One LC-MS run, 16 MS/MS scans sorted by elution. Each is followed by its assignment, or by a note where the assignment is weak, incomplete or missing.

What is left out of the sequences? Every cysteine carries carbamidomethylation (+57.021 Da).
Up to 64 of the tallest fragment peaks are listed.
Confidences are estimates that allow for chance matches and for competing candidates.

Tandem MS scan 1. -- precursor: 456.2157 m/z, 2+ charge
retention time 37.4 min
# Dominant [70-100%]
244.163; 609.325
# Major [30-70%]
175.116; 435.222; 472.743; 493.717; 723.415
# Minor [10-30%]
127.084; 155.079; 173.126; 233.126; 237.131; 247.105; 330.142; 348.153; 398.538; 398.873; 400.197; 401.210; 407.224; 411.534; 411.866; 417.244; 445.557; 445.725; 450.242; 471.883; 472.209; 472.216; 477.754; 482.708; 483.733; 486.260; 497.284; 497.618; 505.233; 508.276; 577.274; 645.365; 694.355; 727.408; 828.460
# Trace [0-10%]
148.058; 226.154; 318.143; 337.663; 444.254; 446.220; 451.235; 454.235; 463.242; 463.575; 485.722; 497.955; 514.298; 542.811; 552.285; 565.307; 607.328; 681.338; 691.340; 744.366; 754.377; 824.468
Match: not identified

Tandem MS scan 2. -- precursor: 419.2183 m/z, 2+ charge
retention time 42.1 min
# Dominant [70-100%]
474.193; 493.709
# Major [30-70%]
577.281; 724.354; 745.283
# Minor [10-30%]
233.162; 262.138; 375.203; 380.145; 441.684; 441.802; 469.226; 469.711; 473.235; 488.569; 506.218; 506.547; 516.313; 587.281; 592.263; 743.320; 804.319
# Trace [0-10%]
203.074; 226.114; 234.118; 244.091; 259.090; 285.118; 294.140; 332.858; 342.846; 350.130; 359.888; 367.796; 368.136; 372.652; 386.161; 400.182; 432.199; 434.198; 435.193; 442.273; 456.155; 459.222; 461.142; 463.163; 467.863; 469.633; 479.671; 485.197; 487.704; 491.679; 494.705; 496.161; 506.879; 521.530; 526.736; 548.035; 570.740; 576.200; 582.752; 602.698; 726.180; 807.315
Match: IFSDIDK (confidence 45%)
Assigned peaks:
262.14: y2
577.28: y5
724.35: y6
233.16: a2

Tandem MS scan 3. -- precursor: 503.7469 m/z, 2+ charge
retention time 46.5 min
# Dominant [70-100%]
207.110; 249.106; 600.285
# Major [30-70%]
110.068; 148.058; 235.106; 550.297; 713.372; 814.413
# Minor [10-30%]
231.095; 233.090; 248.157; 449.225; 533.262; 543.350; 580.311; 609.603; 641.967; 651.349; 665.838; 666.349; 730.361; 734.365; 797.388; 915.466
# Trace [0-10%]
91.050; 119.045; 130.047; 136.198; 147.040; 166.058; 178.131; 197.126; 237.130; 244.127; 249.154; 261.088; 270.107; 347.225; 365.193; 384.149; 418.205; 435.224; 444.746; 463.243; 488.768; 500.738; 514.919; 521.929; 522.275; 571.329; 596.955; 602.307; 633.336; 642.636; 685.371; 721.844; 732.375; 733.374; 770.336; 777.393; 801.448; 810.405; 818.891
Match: no peptide assigned

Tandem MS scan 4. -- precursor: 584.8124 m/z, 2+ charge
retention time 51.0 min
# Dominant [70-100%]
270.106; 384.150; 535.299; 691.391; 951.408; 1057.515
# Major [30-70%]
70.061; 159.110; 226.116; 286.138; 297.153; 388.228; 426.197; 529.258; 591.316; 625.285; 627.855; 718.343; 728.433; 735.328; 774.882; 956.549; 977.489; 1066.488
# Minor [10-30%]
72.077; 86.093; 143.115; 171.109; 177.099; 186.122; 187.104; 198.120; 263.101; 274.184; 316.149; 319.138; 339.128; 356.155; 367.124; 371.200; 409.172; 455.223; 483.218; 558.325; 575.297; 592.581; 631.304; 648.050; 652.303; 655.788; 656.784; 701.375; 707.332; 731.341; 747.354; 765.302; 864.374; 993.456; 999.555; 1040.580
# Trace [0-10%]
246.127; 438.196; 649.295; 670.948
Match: no peptide assigned

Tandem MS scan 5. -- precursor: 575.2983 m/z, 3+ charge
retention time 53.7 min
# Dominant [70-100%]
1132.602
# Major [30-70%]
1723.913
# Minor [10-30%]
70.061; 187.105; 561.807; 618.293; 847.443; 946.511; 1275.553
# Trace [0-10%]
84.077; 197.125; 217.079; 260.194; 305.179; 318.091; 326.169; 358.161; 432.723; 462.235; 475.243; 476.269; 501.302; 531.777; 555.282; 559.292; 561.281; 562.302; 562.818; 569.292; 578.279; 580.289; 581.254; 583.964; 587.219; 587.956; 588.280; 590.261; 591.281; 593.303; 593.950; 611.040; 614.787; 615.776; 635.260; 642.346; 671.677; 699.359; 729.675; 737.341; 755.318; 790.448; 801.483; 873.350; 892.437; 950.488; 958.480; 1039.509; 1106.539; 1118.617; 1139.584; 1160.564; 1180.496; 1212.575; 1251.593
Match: no reliable match

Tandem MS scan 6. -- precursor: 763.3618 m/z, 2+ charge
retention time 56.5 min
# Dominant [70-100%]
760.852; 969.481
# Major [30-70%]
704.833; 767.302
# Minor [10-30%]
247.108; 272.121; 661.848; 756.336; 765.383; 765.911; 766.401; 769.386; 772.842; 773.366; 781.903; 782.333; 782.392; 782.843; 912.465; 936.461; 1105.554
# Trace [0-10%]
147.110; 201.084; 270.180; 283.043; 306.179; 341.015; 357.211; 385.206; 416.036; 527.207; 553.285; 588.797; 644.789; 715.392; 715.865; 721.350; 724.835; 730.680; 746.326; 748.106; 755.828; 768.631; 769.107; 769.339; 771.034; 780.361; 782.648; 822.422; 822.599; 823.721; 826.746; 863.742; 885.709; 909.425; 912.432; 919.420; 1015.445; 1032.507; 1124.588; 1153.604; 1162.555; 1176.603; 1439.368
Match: unassigned

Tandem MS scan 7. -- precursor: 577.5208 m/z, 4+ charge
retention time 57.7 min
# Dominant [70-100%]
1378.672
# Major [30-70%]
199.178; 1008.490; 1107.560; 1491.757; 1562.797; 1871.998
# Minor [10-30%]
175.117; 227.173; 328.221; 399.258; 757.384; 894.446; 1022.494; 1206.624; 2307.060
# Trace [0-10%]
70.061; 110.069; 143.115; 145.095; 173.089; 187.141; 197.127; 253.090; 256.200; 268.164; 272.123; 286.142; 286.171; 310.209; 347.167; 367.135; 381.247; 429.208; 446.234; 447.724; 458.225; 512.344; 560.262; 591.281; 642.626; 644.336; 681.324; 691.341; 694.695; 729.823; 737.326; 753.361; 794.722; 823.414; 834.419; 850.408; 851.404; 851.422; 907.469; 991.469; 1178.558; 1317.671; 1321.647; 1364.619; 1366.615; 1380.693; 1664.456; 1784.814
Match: none found

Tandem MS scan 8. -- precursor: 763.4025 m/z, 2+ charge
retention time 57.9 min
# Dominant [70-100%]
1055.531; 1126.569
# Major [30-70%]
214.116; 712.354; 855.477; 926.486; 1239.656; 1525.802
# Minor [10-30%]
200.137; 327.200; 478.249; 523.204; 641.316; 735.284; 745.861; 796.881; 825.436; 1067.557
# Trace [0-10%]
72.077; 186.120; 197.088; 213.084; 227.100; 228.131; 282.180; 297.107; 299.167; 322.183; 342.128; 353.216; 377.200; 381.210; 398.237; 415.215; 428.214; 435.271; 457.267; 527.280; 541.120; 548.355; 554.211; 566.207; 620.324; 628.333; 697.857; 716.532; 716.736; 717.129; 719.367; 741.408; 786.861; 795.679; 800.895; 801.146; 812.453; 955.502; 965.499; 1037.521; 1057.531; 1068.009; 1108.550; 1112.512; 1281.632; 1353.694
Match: unknown

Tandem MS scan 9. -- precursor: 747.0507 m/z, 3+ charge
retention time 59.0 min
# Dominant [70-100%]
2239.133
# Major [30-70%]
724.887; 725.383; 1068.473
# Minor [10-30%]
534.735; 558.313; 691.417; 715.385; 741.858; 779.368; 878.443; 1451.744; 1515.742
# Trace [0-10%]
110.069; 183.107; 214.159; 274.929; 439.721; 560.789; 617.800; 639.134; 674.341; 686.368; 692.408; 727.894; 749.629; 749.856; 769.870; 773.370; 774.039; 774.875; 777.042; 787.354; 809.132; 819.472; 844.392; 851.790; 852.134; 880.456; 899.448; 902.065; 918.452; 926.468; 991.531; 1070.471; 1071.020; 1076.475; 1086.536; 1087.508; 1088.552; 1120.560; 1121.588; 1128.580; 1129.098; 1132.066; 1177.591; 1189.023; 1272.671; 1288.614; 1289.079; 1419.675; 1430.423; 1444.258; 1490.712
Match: no reliable match

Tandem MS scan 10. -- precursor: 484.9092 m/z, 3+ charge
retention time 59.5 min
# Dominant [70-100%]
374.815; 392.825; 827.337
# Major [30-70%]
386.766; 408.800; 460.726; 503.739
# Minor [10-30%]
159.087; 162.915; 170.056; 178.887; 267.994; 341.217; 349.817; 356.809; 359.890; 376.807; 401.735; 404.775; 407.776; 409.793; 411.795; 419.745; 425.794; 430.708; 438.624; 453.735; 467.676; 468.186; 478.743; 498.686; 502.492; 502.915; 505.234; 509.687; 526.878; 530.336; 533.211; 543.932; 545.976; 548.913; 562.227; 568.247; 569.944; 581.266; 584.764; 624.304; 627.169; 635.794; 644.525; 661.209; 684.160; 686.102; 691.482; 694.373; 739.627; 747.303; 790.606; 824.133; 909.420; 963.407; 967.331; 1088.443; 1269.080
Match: no peptide assigned

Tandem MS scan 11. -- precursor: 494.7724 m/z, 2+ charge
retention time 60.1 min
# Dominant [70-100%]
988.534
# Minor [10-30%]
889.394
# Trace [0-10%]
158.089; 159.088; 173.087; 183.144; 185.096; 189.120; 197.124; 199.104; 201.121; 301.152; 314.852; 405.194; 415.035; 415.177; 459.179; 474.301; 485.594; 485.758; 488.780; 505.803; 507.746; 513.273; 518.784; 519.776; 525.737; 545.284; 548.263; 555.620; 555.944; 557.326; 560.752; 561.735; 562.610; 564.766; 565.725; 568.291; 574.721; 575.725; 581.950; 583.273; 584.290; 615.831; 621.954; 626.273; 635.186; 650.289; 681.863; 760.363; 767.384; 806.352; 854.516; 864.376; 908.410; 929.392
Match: unidentified

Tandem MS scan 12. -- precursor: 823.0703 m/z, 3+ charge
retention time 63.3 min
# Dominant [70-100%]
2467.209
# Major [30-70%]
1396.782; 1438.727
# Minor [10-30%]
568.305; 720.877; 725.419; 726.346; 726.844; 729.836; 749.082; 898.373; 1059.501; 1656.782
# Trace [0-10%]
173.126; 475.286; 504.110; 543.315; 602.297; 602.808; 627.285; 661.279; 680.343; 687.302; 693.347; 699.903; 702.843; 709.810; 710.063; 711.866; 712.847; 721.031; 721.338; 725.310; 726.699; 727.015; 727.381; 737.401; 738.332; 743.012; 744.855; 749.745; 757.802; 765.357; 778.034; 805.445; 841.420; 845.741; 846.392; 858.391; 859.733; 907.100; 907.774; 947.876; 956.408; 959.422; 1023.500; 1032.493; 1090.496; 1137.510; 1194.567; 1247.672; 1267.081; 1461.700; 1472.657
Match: no peptide assigned

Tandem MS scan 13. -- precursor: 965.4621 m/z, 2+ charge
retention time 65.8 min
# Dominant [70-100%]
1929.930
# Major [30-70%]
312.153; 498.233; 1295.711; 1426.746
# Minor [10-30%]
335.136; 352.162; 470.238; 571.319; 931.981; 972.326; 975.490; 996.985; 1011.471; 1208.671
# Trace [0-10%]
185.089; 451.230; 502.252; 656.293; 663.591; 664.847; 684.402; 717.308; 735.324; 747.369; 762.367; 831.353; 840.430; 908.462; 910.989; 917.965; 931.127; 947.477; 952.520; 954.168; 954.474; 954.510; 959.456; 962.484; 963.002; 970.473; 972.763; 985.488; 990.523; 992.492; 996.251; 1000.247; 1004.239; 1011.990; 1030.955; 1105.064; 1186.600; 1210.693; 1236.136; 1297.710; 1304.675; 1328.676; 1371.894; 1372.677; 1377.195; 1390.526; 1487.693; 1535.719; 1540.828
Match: unassigned

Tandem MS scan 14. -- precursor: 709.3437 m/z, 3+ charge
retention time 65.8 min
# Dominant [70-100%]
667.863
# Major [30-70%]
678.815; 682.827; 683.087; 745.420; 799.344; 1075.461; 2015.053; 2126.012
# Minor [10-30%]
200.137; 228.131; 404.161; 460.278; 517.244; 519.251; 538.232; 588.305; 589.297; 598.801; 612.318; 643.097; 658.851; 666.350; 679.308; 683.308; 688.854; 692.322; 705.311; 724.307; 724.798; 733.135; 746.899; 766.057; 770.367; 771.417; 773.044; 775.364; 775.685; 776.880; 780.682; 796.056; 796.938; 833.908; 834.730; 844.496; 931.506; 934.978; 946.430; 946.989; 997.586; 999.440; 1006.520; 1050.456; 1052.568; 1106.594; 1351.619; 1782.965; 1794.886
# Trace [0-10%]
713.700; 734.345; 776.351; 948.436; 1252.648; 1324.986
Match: none found

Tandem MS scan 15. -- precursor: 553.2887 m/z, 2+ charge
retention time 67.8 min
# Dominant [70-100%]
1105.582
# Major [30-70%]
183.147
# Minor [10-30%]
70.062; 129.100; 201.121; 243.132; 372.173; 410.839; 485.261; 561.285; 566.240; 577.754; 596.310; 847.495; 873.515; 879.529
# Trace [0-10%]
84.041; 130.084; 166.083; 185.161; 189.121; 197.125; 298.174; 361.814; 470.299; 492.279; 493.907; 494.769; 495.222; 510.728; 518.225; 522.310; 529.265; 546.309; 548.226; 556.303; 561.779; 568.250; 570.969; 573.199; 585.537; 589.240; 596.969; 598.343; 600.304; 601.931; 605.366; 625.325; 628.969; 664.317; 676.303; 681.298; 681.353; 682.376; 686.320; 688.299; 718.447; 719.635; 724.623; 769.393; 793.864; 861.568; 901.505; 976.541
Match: EINDSLLSSK (confidence 35%)
Assigned peaks:
976.54: y9
243.13: b2
130.08: y1-17

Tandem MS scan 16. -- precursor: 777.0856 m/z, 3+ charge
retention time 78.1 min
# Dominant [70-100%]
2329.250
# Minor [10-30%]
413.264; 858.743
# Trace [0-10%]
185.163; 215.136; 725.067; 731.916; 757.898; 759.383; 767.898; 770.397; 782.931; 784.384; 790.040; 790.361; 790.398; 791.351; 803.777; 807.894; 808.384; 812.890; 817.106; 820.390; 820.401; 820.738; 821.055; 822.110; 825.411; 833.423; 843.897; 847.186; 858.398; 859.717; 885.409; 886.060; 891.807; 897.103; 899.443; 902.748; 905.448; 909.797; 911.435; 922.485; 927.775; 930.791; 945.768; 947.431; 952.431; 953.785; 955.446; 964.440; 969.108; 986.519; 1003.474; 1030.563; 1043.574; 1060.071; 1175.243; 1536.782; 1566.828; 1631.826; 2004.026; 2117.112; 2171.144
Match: not identified

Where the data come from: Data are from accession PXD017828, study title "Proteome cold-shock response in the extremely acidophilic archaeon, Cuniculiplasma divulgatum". The sample material stems from Cuniculiplasma divulgatum. Cells bead-beaten in ammonium bicarbonate with protease inhibitors; RapiGest denaturation, DTT/iodoacetamide, overnight trypsin digestion; glycophosphorylase B standard spiked; nanoACQUITY UPLC with SYNAPT G2-Si label-free quantification. Conditions of this sample: strain: S5 (JCM 30642T); material: cells; medium: modified DSMZ medium 88. The proteins had been digested by trypsin.